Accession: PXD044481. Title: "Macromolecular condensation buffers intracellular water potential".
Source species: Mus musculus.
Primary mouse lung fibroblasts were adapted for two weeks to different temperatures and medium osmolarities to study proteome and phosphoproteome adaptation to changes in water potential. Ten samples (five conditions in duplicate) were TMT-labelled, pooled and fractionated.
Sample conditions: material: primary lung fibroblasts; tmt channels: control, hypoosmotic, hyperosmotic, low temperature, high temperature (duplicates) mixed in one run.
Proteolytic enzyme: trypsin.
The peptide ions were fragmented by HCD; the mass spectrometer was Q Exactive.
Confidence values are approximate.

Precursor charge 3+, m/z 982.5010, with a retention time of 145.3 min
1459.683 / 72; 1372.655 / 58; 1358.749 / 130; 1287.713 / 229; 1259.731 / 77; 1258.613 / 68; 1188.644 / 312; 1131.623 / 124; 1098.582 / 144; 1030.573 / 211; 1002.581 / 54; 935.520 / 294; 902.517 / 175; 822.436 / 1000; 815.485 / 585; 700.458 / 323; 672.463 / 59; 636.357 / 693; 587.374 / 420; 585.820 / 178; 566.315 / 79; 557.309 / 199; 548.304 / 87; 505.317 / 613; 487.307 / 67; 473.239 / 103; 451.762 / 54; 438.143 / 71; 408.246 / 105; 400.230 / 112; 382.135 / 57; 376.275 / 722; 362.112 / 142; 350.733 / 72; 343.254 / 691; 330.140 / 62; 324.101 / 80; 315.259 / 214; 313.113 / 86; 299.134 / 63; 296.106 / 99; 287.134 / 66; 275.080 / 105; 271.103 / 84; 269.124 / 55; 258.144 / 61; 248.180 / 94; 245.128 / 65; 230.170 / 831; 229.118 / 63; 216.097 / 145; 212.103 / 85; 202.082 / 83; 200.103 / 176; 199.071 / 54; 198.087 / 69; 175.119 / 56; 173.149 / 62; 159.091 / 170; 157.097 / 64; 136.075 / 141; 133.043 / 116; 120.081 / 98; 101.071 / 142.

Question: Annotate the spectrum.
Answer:
376.28  y1
505.32  y2
636.36  y3
822.44  y4
935.52  y5
1098.58  y6
1258.61  y7
1372.66  y8
1459.68  y9
343.25  b1
587.37  b3
700.46  b4
815.49  b5
902.52  b6
1030.57  b7
1131.62  b8
1188.64  b9
1287.71  b10
1358.75  b11
487.31  y2-H2O
315.26  a1
672.46  a4
1002.58  a7
157.10  internal-GV
198.09  internal-SQ-H2O
200.10  internal-AQ
202.08  internal-SN
216.10  internal-SQ
229.12  internal-LD
245.13  internal-PF
258.14  internal-TGV
269.12  internal-QTG-H2O
275.08  internal-NC(cam)
287.13  internal-QTG
296.11  internal-C(cam)Y-CO
324.10  internal-C(cam)Y
330.14  internal-QSN
362.11  internal-SNC(cam)
438.14  internal-NC(cam)Y
473.24  internal-PFLD
101.07  immonium Q
120.08  immonium F
133.04  immonium C(cam)
136.08  immonium Y
159.09  immonium W
230.17  tag ion

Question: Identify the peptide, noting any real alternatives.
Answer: (tmt)-LPFLDSQTGVAQSNC(cam)YIWMEK(tmt) - 99%

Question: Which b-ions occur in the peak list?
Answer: b1, b3, b4, b5, b6, b7, b8, b9, b10 and b11.